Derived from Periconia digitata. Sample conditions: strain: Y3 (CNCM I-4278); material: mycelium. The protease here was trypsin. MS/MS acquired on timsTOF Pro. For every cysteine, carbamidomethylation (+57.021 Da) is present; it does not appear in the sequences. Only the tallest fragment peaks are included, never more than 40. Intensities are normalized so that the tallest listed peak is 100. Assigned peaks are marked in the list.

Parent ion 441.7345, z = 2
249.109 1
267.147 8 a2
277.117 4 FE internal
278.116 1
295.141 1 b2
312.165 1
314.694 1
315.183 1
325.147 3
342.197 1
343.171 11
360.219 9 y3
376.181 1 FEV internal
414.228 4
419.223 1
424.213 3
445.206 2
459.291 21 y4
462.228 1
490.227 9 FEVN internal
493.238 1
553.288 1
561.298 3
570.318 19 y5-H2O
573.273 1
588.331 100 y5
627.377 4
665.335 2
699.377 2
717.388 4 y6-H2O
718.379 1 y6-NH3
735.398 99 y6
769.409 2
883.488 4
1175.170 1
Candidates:
#1 FFEVNVK	secure
Theoretical neutral mass: 881.4647 Da
Share of listed intensity explained: 83%
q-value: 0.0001
Precursor neutral mass: 881.454 Da
Order not fixed by the main ion series: N5-K7